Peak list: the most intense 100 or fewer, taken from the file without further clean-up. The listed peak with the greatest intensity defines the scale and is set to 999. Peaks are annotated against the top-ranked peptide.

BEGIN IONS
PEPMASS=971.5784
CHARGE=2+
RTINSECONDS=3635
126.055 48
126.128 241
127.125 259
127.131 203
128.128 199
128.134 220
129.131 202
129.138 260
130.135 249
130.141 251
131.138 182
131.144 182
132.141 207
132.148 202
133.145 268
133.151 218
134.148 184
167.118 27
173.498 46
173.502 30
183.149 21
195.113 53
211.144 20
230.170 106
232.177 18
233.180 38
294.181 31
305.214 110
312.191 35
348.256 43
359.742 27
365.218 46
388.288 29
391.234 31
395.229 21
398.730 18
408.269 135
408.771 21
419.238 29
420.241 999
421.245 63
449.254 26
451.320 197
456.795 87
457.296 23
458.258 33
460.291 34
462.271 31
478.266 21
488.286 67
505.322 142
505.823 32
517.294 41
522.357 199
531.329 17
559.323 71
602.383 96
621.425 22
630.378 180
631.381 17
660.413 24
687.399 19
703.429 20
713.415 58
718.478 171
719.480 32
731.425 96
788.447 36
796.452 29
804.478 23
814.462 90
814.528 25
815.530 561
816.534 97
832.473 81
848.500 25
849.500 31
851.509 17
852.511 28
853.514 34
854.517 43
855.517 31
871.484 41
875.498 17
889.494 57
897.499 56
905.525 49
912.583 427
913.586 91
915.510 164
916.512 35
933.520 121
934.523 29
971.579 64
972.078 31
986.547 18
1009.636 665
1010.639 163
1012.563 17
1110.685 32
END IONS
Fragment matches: [(451.32, "y1 +K(tmtpro)"), (522.36, "y2 +A"), (621.43, "y3 +V"), (718.48, "y4 +P"), (815.53, "y5 +P"), (912.58, "y6 +P"), (456.80, "y6++"), (1009.64, "y7 +P"), (505.32, "y7++"), (1110.69, "y8 +T"), (420.24, "b1 +(tmtpro)-D"), (517.29, "b2 +P"), (630.38, "b3 +L"), (731.43, "b4 +T"), (832.47, "b5 +T"), (933.52, "b6 +T"), (713.42, "b4-H2O"), (814.46, "b5-H2O"), (915.51, "b6-H2O"), (1012.56, "b7-H2O"), (602.38, "a3"), (703.43, "a4"), (804.48, "a5"), (905.53, "a6"), (971.58, "precursor++"), (167.12, "internal-PP-CO"), (183.15, "internal-PL-CO"), (195.11, "internal-PP"), (211.14, "internal-PL"), (294.18, "internal-PPV"), (312.19, "internal-PLT"), (365.22, "internal-PPVA"), (391.23, "internal-PPPV"), (462.27, "internal-PPPVA"), (488.29, "internal-PPPPV"), (559.32, "internal-PPPPVA"), (305.21, "tag ion"), (126.13, "tag reporter"), (127.13, "tag reporter"), (127.13, "tag reporter"), (128.13, "tag reporter"), (128.13, "tag reporter"), (129.13, "tag reporter"), (129.14, "tag reporter"), (130.14, "tag reporter"), (130.14, "tag reporter"), (131.14, "tag reporter"), (131.14, "tag reporter"), (132.14, "tag reporter"), (132.15, "tag reporter"), (133.15, "tag reporter"), (133.15, "tag reporter"), (134.15, "tag reporter"), (421.25, "b1 iso1"), (457.30, "y6++ iso1"), (505.82, "y7++ iso1"), (631.38, "b3 iso1"), (719.48, "y4 iso1"), (816.53, "y5 iso1"), (913.59, "y6 iso1"), (916.51, "b6-H2O iso1"), (934.52, "b6 iso1"), (972.08, "precursor++ iso1"), (1010.64, "y7 iso1")]
What it could be:
1) (tmtpro)-DPLTTTPPPPVAK(tmtpro) - 0.99
Modified residues: a TMTpro tag on the N-terminus and a TMTpro tag on K13 | Calculated monoisotopic mass: 1941.1432 Da | Precursor error: -0.5 ppm | Cleavages seen: 12 of 12 | Taxon: Rattus norvegicus | Residues whose order the peaks leave open: none

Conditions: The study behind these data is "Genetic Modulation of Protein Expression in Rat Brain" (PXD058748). Species sampled: Rattus norvegicus. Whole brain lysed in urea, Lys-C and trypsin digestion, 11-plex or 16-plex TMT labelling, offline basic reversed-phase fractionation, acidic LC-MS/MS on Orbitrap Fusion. Recorded for this sample: material: whole brain. Proteolysis was carried out with trypsin. MS/MS on Orbitrap Fusion, fragmentation by HCD.